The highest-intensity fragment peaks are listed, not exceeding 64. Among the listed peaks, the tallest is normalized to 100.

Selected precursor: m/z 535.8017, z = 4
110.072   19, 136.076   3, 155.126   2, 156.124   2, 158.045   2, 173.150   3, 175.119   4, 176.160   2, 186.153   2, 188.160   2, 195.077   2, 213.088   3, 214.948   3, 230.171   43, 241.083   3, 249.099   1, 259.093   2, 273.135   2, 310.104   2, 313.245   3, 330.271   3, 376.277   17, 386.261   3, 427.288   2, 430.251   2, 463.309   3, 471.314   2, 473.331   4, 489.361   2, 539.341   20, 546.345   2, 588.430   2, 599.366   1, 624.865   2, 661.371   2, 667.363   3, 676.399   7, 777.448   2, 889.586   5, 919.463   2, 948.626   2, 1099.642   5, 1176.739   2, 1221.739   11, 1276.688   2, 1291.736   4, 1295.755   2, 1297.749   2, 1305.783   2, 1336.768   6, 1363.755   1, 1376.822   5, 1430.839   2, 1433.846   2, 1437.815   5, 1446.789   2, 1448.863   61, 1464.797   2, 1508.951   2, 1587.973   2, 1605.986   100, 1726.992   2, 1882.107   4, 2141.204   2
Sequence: [+229.1629]-GTSK[+100.0160]TDSK[+229.1629]THYK[+229.1629]
Est. probability: 85%
Modified residues: a TMT 6/10/11-plex tag on the N-terminus, succinylation on K4, a TMT 6/10/11-plex tag on K8 and a TMT 6/10/11-plex tag on K12
Formula: C85[13C]12H157N20[15N]3O30
Calculated monoisotopic mass: 2139.1780 Da
Precursor mass error: -0.2 ppm
Bonds covered: 7 of 11
Precursor neutral mass: 2139.178 Da
Order not fixed by the main ion series: G1-K4, S7-K8
Peak identities: [(376.277, "y1"), (539.341, "y2"), (676.399, "y3"), (777.448, "y4"), (1221.739, "y6"), (1336.768, "y7"), (1437.815, "y8"), (919.463, "b6"), (1363.755, "b8"), (1464.797, "b9"), (1446.789, "b9-H2O"), (546.345, "int(SK[+229.1629]T)"), (661.371, "int(TDSK[+229.1629])"), (110.072, "H immonium"), (136.076, "Y immonium"), (230.171, "tag ion")]

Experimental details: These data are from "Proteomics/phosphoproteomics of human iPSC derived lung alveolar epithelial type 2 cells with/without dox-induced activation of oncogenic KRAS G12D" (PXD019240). Sampled organism(s): Homo sapiens. Conditions of this sample: strain: iPSC line with NKX2-1 GFP and SFTPC tdTomato reporters; material: iPSC-derived alveolar epithelial type 2 cells; genotype: doxycycline-inducible KRAS G12D in AAVS1; extract: whole proteome; tmt mix: doxycycline vs vehicle. The proteins were cleaved with trypsin. Analysis was carried out on Q Exactive HF-X. Note that fragments of known charge are reported as if singly charged.